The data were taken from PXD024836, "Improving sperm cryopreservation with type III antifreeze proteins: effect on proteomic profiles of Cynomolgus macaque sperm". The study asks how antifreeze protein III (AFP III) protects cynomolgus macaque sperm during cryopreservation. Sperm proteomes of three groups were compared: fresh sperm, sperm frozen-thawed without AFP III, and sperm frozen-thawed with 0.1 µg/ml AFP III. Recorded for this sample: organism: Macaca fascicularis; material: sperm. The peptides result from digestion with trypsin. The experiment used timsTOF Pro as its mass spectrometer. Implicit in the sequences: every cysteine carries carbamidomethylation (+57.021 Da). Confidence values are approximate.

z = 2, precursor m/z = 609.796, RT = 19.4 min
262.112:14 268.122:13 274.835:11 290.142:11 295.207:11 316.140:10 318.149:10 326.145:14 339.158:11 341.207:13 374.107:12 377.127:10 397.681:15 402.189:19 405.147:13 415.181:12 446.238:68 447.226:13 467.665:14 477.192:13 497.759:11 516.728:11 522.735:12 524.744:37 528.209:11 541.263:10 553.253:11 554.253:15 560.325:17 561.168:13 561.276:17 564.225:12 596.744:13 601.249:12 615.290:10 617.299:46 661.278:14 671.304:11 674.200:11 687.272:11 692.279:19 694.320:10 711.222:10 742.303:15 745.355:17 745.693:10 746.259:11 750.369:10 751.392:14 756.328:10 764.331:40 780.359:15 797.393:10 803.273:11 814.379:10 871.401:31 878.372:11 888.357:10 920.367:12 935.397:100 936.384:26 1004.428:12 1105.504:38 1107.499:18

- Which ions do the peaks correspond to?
  446.24: y4
617.30: y6 +GN
764.33: y7 +M(ox)
878.37: y8 +N
935.40: y9 +G
524.74: y10^2 +L
1105.50: y11 +G
553.25: y11^2
814.38: y8-CH4SO
871.40: y9-CH4SO
756.33: b8-NH3

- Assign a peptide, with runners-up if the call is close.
  IGLGNM(ox)GNPMAK, 0.99